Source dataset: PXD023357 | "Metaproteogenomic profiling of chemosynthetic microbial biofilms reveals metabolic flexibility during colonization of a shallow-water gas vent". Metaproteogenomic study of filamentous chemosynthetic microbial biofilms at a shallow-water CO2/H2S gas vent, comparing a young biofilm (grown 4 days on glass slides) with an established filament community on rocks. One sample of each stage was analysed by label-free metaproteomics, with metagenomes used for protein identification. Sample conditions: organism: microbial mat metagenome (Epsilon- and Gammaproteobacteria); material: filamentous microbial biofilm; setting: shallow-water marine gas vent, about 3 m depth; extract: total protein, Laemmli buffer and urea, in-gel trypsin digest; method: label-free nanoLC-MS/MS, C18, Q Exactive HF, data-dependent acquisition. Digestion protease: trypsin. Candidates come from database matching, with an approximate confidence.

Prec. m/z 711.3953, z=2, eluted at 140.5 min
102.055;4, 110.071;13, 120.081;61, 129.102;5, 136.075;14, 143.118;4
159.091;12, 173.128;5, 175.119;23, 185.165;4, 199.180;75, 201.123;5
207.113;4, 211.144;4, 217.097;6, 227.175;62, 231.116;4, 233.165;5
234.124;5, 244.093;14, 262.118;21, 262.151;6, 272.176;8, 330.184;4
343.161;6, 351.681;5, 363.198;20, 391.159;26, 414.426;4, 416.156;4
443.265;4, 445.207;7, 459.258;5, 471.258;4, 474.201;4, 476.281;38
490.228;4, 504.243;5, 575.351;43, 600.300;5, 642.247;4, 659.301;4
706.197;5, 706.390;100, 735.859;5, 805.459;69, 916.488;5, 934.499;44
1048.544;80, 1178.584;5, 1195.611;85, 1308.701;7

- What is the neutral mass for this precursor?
  The m/z less the proton mass (1.00728), all multiplied by 2, is 1420.776 Da.

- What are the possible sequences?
  1. LLFNEVMVITSR 99%

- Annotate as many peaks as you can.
  102.055 [imm. E], 120.081 [imm. F], 175.119 [y1], 199.180 [a2], 227.175 [b2], 231.116 [internal VM], 234.124 [internal FN-CO], 244.093 [internal NE], 262.118 [internal FN], 262.151 [y2], 330.184 [internal VMV], 343.161 [internal NEV], 363.198 [y3], 391.159 [internal FNE], 443.265 [internal VMVI], 459.258 [y4-NH3], 471.258 [b4-NH3], 474.201 [internal NEVM], 476.281 [y4], 490.228 [internal FNEV], 504.243 [internal LFNE], 575.351 [y5], 600.300 [b5-NH3], 706.390 [y6], 805.459 [y7], 916.488 [y8-H2O], 934.499 [y8], 1048.544 [y9], 1178.584 [y10-NH3], 1195.611 [y10], 1308.701 [y11]

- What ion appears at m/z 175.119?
  What appears at m/z 175.119 is y1, namely the last residue (R), charge 1+.

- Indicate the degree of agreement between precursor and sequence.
  The theoretical m/z is 711.3947, which gives an error of +0.9 ppm.

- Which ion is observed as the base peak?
  m/z 706.390: y6, the last 6 residues (MVITSR), charge 1+.